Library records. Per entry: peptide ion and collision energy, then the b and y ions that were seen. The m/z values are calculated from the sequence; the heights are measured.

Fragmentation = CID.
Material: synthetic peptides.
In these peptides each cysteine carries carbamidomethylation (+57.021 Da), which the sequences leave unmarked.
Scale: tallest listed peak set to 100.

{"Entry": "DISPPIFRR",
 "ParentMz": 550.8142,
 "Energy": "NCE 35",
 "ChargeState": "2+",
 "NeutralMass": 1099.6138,
 "mz": [175.119,229.118,296.190,316.150,331.220,344.716,393.243,413.203,436.759,463.758,478.288,493.301,510.256,591.373,623.340,688.425,770.408,785.478,872.510,926.509,985.594],
 "intensity": [3,2,1,1,1,3,28,1,13,1,3,100,1,1,1,3,1,2,2,3,1],
 "label": ["y1","b2","y4^2","b3","y2","y5^2","y6^2","b4","y7^2","b8^2","y3","y8^2","b5","y4","b6","y5","b7","y6","y7","b8","y8"]}

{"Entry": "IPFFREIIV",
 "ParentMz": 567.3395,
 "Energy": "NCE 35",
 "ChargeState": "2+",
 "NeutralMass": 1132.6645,
 "mz": [211.144,231.170,315.203,331.195,344.254,358.213,395.716,452.258,462.271,473.297,505.281,508.800,510.797,629.398,661.382,776.466,790.425,903.509,923.535,1016.593,1020.588],
 "intensity": [4,9,1,1,1,2,13,69,4,1,1,52,100,3,1,8,11,44,21,9,9],
 "label": ["b2","y2","y5^2","b5^2","y3","b3","b6^2","b7^2","y7^2","y4","b4","b8^2","y8^2","y5","b5","y6","b6","b7","y7","b8","y8"]}

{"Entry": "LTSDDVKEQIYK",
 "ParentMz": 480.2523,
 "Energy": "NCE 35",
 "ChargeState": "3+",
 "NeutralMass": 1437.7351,
 "mz": [147.113,212.134,215.139,276.163,302.171,310.176,380.198,404.732,417.198,423.260,454.266,508.748,511.779,532.225,551.319,565.290,569.293,612.809,631.293,663.333,680.361,759.388,808.456,888.431,907.525,1016.490,1022.552],
 "intensity": [1,1,8,2,1,1,1,2,1,1,44,1,2,8,1,1,4,100,1,43,1,1,1,1,1,1,1],
 "label": ["y1","y3^2","b2","y4^2","b3","y2","b7^2","y6^2","b4","y3","y7^2","b9^2","y8^2","b5","y4","b10^2","y9^2","y10^2","b6","y11^2","y5","b7","y6","b8","y7","b9","y8"]}

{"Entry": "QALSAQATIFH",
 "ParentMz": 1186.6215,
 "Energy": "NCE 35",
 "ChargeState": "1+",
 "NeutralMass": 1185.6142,
 "mz": [400.219,416.229,471.256,517.277,588.314,599.315,670.352,716.373,771.400,787.410,874.442,884.484,987.526,1031.552,1058.563],
 "intensity": [3,14,7,42,40,8,10,22,23,34,39,62,39,100,6],
 "label": ["b4","y3","b5","y4","y5","b6","b7","y6","b8","y7","y8","b9","y9","b10","y10"]}

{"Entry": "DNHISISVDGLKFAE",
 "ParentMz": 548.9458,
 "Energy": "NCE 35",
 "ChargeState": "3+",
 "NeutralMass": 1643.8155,
 "mz": [184.072,219.098,230.077,284.130,304.176,332.687,366.166,367.136,384.188,390.200,433.722,439.735,480.220,483.251,491.235,494.261,519.746,539.793,567.252,576.288,583.309,607.345,640.336,664.366,680.336,708.380,713.870,749.388,765.402,767.368,779.393,866.437,878.462,965.494,981.464,1038.485,1151.569,1279.664],
 "intensity": [1,3,1,1,1,1,6,2,3,8,15,6,2,6,24,15,9,7,9,8,1,7,11,25,7,1,11,100,1,9,31,4,1,1,1,1,3,1],
 "label": ["b3^2","y2","b2","b5^2","y5^2","y6^2","y3","b3","b7^2","y7^2","b8^2","y8^2","b4","y9^2","b9^2","y4","b10^2","y10^2","b5","b11^2","y11^2","y5","b12^2","y6","b6","y13^2","b13^2","b14^2","y14^2","b7","y7","b8","y8","y9","b9","b10","b11","b12"]}

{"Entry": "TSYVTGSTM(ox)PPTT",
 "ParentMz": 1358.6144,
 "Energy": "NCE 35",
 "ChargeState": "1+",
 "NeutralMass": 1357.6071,
 "mz": [415.219,451.219,552.266,562.254,609.288,663.302,696.320,750.334,797.368,807.355,908.403,944.403,1007.471,1041.456,1138.509,1170.535,1239.556,1257.567],
 "intensity": [41,1,1,11,1,6,1,5,3,13,100,69,7,5,1,7,20,1],
 "label": ["y4","b4","b5","y5","b6","y6","b7","y7","b8","y8","y9","b9","y10","b10","b11","y11","b12","y12"]}

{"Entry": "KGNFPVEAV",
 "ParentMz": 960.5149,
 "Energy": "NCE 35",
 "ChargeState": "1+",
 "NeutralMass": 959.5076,
 "mz": [300.167,318.166,417.234,447.235,514.287,544.288,643.356,661.356,772.399,775.398,832.420,843.436],
 "intensity": [14,6,5,60,100,18,56,43,82,6,17,76],
 "label": ["b3","y3","y4","b4","y5","b5","b6","y6","b7","y7","y8","b8"]}

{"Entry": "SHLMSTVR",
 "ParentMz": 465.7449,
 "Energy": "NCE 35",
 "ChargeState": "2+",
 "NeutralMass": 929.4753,
 "mz": [175.119,225.098,235.115,274.187,278.631,297.157,329.155,338.182,375.235,378.689,422.229,462.267,469.223,556.255,593.308,657.302,706.392,756.371,843.451],
 "intensity": [8,61,1,2,1,1,1,47,5,1,18,4,1,4,57,2,100,6,1],
 "label": ["y1","b2","b4^2","y2","b5^2","y5^2","b6^2","b3","y3","b7^2","y7^2","y4","b4","b5","y5","b6","y6","b7","y7"]}

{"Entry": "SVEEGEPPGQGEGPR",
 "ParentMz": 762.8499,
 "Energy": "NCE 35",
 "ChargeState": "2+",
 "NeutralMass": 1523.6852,
 "mz": [272.172,316.150,329.193,399.199,445.193,447.725,458.236,502.214,512.246,515.257,605.278,631.257,643.316,669.800,700.337,719.334,728.310,797.390,825.362,882.384,894.443,1010.443,1023.485,1067.464,1080.507,1196.507,1209.549,1253.528,1338.592,1350.581],
 "intensity": [1,3,3,1,4,9,1,2,1,5,3,30,1,7,1,1,2,4,1,1,100,4,2,1,5,3,1,1,1,1],
 "label": ["y2","b3","y3","y8^2","b4","y9^2","y4","b5","y10^2","y5","y12^2","b6","y6","y13^2","y7","y14^2","b7","y8","b8","b9","y9","b10","y10","b11","y11","b12","y12","b13","y13","b14"]}

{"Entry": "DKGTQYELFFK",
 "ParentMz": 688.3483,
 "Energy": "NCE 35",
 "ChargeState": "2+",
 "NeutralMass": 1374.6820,
 "mz": [244.129,294.181,301.151,342.192,347.164,402.198,441.250,468.227,530.257,538.277,554.334,566.787,615.295,630.835,683.376,693.320,822.363,846.440,935.447,974.498,1075.546,1082.515,1132.567,1229.584,1260.662],
 "intensity": [17,23,7,24,3,12,27,9,21,28,33,52,30,61,4,5,27,26,16,18,16,42,100,36,1],
 "label": ["b2","y2","b3","y5^2","b6^2","b4","y3","b8^2","b5","y8^2","y4","y9^2","b10^2","y10^2","y5","b6","b7","y6","b8","y7","y8","b9","y9","b10","y10"]}

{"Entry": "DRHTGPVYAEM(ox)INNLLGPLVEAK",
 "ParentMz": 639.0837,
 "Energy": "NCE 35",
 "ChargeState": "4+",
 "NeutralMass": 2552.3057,
 "mz": [205.101,218.150,222.110,255.133,272.135,280.176,284.135,328.703,332.662,333.167,347.193,357.213,376.181,382.196,409.194,413.755,425.193,446.261,462.887,463.728,470.297,499.246,500.902,510.242,527.319,538.916,559.345,563.767,567.263,576.611,584.340,614.305,633.312,656.398,664.316,665.663,693.827,703.358,713.419,714.400,736.381,750.849,761.400,763.385,779.395,807.870,813.434,814.440,826.503,864.412,920.954,926.448,939.587,945.506,949.465,997.485,1053.630,1054.533,1073.067,1104.068,1126.528,1141.596,1167.673,1168.589,1280.757],
 "intensity": [1,1,1,1,1,1,1,6,1,1,2,4,1,1,1,3,1,2,1,2,1,1,2,1,2,19,2,1,1,100,1,29,1,11,1,1,4,1,46,19,4,4,1,1,3,29,1,1,40,42,8,1,1,1,4,1,1,2,1,1,1,1,1,1,1],
 "label": ["b3^2","y2","b6^3","b7^3","b2","y5^2","b5^2","y6^2","b6^2","b9^3","y3","y7^2","b10^3","b7^2","b3","y8^2","b11^3","y4","b12^3","b8^2","y9^2","b9^2","b13^3","b4","y10^2","b14^3","y5","b10^2","b5","b15^3","y11^2","b16^3","b17^3","y6","b6","b18^3","b12^2","b19^3","y7","y13^2","b20^3","b13^2","y21^3","b7","b21^3","b14^2","y22^3","y15^2","y8","b15^2","b16^2","b8","y9","y17^2","b17^2","b9","y10","b19^2","y20^2","b20^2","b10","y21^2","y11","b21^2","y12"]}

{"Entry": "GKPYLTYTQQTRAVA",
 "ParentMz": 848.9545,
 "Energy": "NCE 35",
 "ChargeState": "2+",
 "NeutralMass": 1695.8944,
 "mz": [260.160,283.176,387.217,412.221,416.262,446.240,462.745,517.309,519.272,559.324,641.327,645.368,660.372,707.870,719.378,754.896,756.396,773.426,804.431,820.444,823.435,874.474,924.483,1037.537,1052.541,1138.585,1180.600,1251.669,1281.647,1414.733,1437.749,1508.786,1511.785],
 "intensity": [1,1,1,1,3,1,1,4,1,4,1,5,3,1,13,25,16,7,100,1,4,15,3,16,2,25,3,10,2,2,1,1,12],
 "label": ["y3","b3","y7^2","b7^2","y4","b4","b8^2","y5","y9^2","b5","b11^2","y6","b6","y12^2","b12^2","b13^2","y13^2","y7","b14^2","y14^2","b7","y8","b8","y9","b9","y10","b10","y11","b11","y12","b12","b13","y13"]}